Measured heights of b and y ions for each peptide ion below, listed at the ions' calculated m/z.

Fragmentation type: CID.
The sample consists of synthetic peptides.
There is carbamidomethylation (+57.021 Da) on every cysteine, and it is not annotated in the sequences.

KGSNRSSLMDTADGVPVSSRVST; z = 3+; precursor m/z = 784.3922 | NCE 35
• 272.15: 1% <b5++>
• 306.17: 1% <y3>
• 315.67: 5% <b6++>
• 359.19: 1% <b7++>
• 368.20: 1% <y7++>
• 387.20: 1% <b4>
• 416.73: 9% <y8++>
• 462.27: 1% <y4>
• 466.26: 1% <y9++>
• 481.25: 2% <b9++>
• 538.76: 6% <b10++>
• 543.30: 2% <b5>
• 549.30: 2% <y5>
• 552.29: 1% <y11++>
• 587.81: 1% <y12++>
• 589.29: 2% <b11++>
• 624.80: 3% <b12++>
• 630.33: 2% <b6>
• 636.33: 9% <y6>
• 638.33: 3% <y13++>
• 682.32: 20% <b13++>
• 695.84: 4% <y14++>
• 710.83: 8% <b14++>
• 717.36: 4% <b7>
• 735.40: 7% <y7>
• 760.36: 100% <b15++>
• 761.36: 19% <y15++>
• 808.89: 2% <b16++>
• 817.91: 2% <y16++>
• 830.45: 2% <b8>
• 832.45: 81% <y8>
• 858.42: 4% <b17++>
• 861.42: 1% <y17++>
• 901.94: 2% <b18++>
• 931.52: 4% <y9>
• 945.45: 2% <b19++>
• 961.49: 6% <b9>
• 988.54: 10% <y10>
• 1023.51: 3% <b20++>
• 1040.01: 1% <y20++>
• 1073.04: 5% <b21++>
• 1076.52: 4% <b10>
• 1083.53: 2% <y21++>
• 1103.57: 5% <y11>
• 1112.04: 14% <y22++>
• 1116.56: 5% <b22++>
• 1174.61: 1% <y12>
• 1177.56: 1% <b11>
• 1248.60: 1% <b12>
• 1275.65: 2% <y13>
• 1363.63: 1% <b13>
• 1390.68: 1% <y14>
• 1420.65: 1% <b14>
• 1519.72: 3% <b15>
• 1521.72: 1% <y15>

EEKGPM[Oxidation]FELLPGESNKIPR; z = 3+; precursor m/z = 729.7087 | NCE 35
• 257.18: 2% <y4++>
• 259.09: 1% <b2>
• 271.13: 4% <b5++>
• 272.17: 24% <y2>
• 314.20: 3% <y5++>
• 357.72: 3% <y6++>
• 385.26: 8% <y3>
• 387.19: 2% <b3>
• 422.24: 2% <y7++>
• 444.21: 7% <b4>
• 450.75: 4% <y8++>
• 499.27: 100% <y9++>
• 513.35: 9% <y4>
• 539.25: 9% <b9++>
• 541.26: 5% <b5>
• 555.82: 18% <y10++>
• 612.36: 18% <y11++>
• 627.39: 21% <y5>
• 644.32: 20% <b11++>
• 676.88: 13% <y12++>
• 688.30: 6% <b6>
• 714.43: 32% <y6>
• 737.35: 1% <b13++>
• 750.41: 9% <y13++>
• 835.37: 7% <b7>
• 837.89: 9% <b15++>
• 843.47: 9% <y7>
• 872.46: 26% <y15++>
• 900.49: 55% <y8>
• 900.97: 55% <y16++>
• 958.48: 28% <b17++>
• 964.41: 5% <b8>
• 965.02: 13% <y17++>
• 997.54: 86% <y9>
• 1007.00: 23% <b18++>
• 1029.54: 4% <y18++>
• 1077.49: 7% <b9>
• 1110.63: 4% <y10>
• 1190.58: 7% <b10>
• 1223.71: 1% <y11>
• 1287.63: 2% <b11>

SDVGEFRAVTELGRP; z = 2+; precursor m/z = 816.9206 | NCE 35
• 272.17: 1% <y2>
• 302.13: 1% <b3>
• 329.19: 1% <y3>
• 359.16: 1% <b4>
• 386.22: 1% <y7++>
• 396.19: 1% <b7++>
• 431.71: 1% <b8++>
• 442.28: 5% <y4>
• 481.24: 1% <b9++>
• 488.20: 1% <b5>
• 499.79: 1% <y9++>
• 531.76: 1% <b10++>
• 571.32: 1% <y5>
• 573.32: 14% <y10++>
• 596.29: 1% <b11++>
• 635.27: 1% <b6>
• 637.85: 1% <y11++>
• 666.36: 1% <y12++>
• 672.37: 2% <y6>
• 681.34: 1% <b13++>
• 715.89: 100% <y13++>
• 759.39: 16% <b14++>
• 771.44: 2% <y7>
• 773.40: 1% <y14++>
• 791.37: 1% <b7>
• 842.47: 4% <y8>
• 862.41: 1% <b8>
• 961.47: 2% <b9>
• 998.57: 1% <y9>
• 1062.52: 1% <b10>
• 1145.64: 1% <y10>
• 1191.56: 6% <b11>
• 1274.69: 1% <y11>
• 1304.65: 1% <b12>
• 1331.71: 1% <y12>
• 1361.67: 1% <b13>
• 1430.78: 1% <y13>
• 1517.77: 1% <b14>

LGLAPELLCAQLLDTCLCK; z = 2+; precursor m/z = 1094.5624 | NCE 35
• 307.14: 2% <y2>
• 355.23: 5% <b4>
• 420.23: 9% <y3>
• 452.29: 4% <b5>
• 580.26: 21% <y4>
• 581.33: 37% <b6>
• 611.30: 3% <y10++>
• 681.31: 66% <y5>
• 691.32: 6% <y11++>
• 694.41: 31% <b7>
• 796.33: 98% <y6>
• 804.40: 9% <y13++>
• 807.50: 42% <b8>
• 909.42: 100% <y7>
• 952.97: 13% <y16++>
• 967.53: 29% <b9>
• 1009.51: 29% <y17++>
• 1022.50: 73% <y8>
• 1038.57: 37% <b10>
• 1150.56: 41% <y9>
• 1166.62: 27% <b11>
• 1221.60: 43% <y10>
• 1279.71: 34% <b12>
• 1381.63: 76% <y11>
• 1392.79: 38% <b13>
• 1494.71: 40% <y12>
• 1507.82: 17% <b14>
• 1607.80: 11% <y13>
• 1608.87: 46% <b15>
• 1736.84: 2% <y14>
• 1768.90: 2% <b16>
• 1833.89: 16% <y15>
• 1881.98: 1% <b17>
• 1904.93: 1% <y16>

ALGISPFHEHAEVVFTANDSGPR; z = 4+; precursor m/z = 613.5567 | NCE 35
• 175.12: 3% <y1>
• 185.13: 13% <b2>
• 242.15: 5% <b3>
• 266.13: 5% <y5++>
• 272.17: 14% <y2>
• 323.15: 40% <y6++>
• 329.19: 56% <y3>
• 355.23: 14% <b4>
• 358.67: 11% <y7++>
• 387.53: 4% <b11+++>
• 409.19: 13% <y8++>
• 412.23: 2% <b8++>
• 416.23: 83% <y4>
• 430.55: 5% <b12+++>
• 442.27: 5% <b5>
• 463.57: 3% <b13+++>
• 476.75: 4% <b9++>
• 496.59: 17% <b14+++>
• 500.58: 21% <y14+++>
• 531.25: 65% <y5>
• 532.26: 19% <y10++>
• 539.32: 10% <b6>
• 545.28: 7% <b10++>
• 579.30: 39% <b16+++>
• 580.80: 12% <b11++>
• 581.80: 33% <y11++>
• 589.28: 23% <y16+++>
• 602.98: 30% <b17+++>
• 638.30: 4% <y17+++>
• 640.99: 28% <b18+++>
• 645.30: 100% <y6>
• 645.32: 100% <b12++>
• 646.32: 34% <y12++>
• 679.33: 65% <b19+++>
• 686.39: 2% <b7>
• 694.85: 28% <b13++>
• 699.66: 27% <y19+++>
• 708.34: 20% <b20+++>
• 716.33: 29% <y7>
• 727.35: 19% <b21+++>
• 737.36: 6% <y20+++>
• 744.39: 92% <b14++>
• 756.37: 38% <y21+++>
• 759.70: 4% <b22+++>
• 814.89: 15% <y15++>
• 817.92: 40% <b15++>
• 868.44: 98% <b16++>
• 883.42: 1% <y16++>
• 903.96: 77% <b17++>
• 952.49: 4% <b9>
• 960.98: 6% <b18++>
• 964.45: 3% <y9>
• 1005.48: 2% <y18++>
• 1018.50: 2% <b19++>
• 1063.52: 1% <y10>
• 1089.55: 1% <b10>

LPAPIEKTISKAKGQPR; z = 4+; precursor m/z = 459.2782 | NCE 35
• 175.12: 1% <y1>
• 195.79: 1% <y5+++>
• 211.14: 1% <b2>
• 219.47: 1% <y6+++>
• 229.13: 1% <y4++>
• 262.16: 1% <y7+++>
• 272.17: 1% <y2>
• 282.18: 1% <b3>
• 291.18: 1% <y8+++>
• 293.18: 1% <y5++>
• 328.70: 1% <y6++>
• 328.87: 1% <y9+++>
• 362.55: 2% <y10+++>
• 375.23: 1% <b7++>
• 379.23: 1% <b4>
• 392.74: 1% <y7++>
• 393.58: 1% <b11+++>
• 400.23: 1% <y3>
• 405.25: 1% <y11+++>
• 417.26: 1% <b12+++>
• 425.76: 1% <b8++>
• 436.26: 2% <y8++>
• 448.26: 1% <y12+++>
• 478.96: 1% <b14+++>
• 482.30: 1% <b9++>
• 485.96: 1% <y13+++>
• 492.80: 1% <y9++>
• 518.31: 27% <y14+++>
• 521.65: 1% <b15+++>
• 541.99: 29% <y15+++>
• 543.32: 4% <y10++>
• 574.34: 100% <y16+++>
• 585.35: 1% <y5>
• 589.86: 1% <b11++>
• 607.37: 1% <y11++>
• 621.36: 1% <b6>
• 656.38: 1% <y6>
• 671.89: 1% <y12++>
• 689.43: 1% <b13++>
• 717.94: 1% <b14++>
• 728.44: 1% <y13++>
• 749.46: 1% <b7>
• 776.96: 3% <y14++>
• 784.48: 1% <y7>
• 812.48: 1% <y15++>
• 850.50: 1% <b8>
• 871.51: 1% <y8>
• 963.59: 1% <b9>
• 984.59: 1% <y9>
• 1085.64: 1% <y10>
• 1213.74: 1% <y11>

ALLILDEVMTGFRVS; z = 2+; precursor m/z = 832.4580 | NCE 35
• 298.21: 4% <b3>
• 361.22: 31% <y3>
• 399.20: 1% <y7++>
• 411.30: 7% <b4>
• 508.29: 12% <y4>
• 513.26: 1% <y9++>
• 524.38: 11% <b5>
• 565.31: 23% <y5>
• 627.31: 3% <y11++>
• 639.41: 6% <b6>
• 666.36: 37% <y6>
• 730.40: 100% <b13++>
• 740.40: 8% <y13++>
• 768.45: 36% <b7>
• 779.94: 79% <b14++>
• 797.40: 25% <y7>
• 867.52: 20% <b8>
• 896.47: 7% <y8>
• 998.56: 31% <b9>
• 1025.51: 4% <y9>
• 1099.61: 21% <b10>
• 1140.54: 10% <y10>
• 1156.63: 7% <b11>
• 1253.62: 7% <y11>
• 1303.70: 32% <b12>
• 1366.70: 2% <y12>
• 1459.80: 17% <b13>